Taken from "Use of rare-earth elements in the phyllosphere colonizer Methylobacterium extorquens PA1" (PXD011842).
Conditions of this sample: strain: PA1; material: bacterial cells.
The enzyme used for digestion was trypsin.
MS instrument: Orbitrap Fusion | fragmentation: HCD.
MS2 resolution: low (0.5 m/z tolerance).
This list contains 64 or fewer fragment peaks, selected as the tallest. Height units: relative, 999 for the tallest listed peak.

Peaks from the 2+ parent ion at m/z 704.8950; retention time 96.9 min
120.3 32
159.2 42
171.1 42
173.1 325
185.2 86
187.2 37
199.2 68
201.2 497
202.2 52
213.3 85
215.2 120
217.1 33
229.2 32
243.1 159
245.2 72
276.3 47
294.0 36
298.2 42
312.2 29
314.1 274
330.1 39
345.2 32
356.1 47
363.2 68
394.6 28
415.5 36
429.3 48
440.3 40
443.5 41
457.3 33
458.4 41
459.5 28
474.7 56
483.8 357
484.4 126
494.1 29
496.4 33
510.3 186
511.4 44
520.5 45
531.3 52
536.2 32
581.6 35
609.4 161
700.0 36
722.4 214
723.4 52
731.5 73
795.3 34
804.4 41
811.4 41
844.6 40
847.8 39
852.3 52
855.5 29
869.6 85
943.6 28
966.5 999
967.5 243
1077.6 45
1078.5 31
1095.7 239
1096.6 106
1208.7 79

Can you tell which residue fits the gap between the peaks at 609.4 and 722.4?
That is a gap of 113.0, so it matches leucine or isoleucine (L/I) (residue mass 113.1).

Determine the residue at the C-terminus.
That is arginine (R).

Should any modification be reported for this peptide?
Nope.

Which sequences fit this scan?
SLIEPFLVFSTR - very strong

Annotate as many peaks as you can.
a2+ 173.1, b2+ 201.2, y2+ 276.3, b3+ 314.1, y3-H2O+ 345.2, y3+ 363.2, y8++ 483.8, y4+ 510.3, y4+ isotope 511.4, y5+ 609.4, y6+ 722.4, y6+ isotope 723.4, y7+ 869.6, y8+ 966.5, y8+ isotope 967.5, y9-H2O+ 1077.6, y9+ 1095.7, y9+ isotope 1096.6, y10+ 1208.7

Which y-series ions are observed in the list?
y2, y3, y4, y5, y6, y7, y8, y9 and y10.